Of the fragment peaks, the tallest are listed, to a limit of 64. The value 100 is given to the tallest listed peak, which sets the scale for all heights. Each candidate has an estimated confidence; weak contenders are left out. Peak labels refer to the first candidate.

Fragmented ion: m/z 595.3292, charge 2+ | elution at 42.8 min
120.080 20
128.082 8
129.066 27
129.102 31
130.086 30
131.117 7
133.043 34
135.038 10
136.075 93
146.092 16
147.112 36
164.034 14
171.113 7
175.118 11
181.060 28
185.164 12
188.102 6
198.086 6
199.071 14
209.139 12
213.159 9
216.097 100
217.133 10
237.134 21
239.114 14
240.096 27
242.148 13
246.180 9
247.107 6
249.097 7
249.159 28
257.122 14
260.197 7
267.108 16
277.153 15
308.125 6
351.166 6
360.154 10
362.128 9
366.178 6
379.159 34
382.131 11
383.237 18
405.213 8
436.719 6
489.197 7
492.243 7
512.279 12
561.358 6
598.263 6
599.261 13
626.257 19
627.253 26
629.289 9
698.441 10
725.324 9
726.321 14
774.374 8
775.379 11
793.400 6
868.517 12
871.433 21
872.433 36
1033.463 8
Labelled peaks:
- y1, 147.112
- y2, 260.197
- y5, 561.358
- y8, 868.517
- b4, 379.159
- b5, 492.243
- y1-H2O, 129.102
- y1-NH3, 130.086
- a4, 351.166
- internal-SYG, 308.125
- Imm-Y, 136.075
Putative peptide: ASYGLHTSLLK
Posterior probability: 99%
Not ruled out: none found
Chemical formula: C54H88N14O16 | Calculated monoisotopic mass: 1188.6503 Da | Explained intensity: 25% | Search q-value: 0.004 | Precursor neutral mass: 1188.644 Da

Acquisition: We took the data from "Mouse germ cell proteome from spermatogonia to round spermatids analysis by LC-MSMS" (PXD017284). The analysed material came from Mus musculus. Experimental condition: material: male germ cells; fraction: fraction 5. Digestion protease: trypsin. Acquisition: HCD on Q Exactive HF.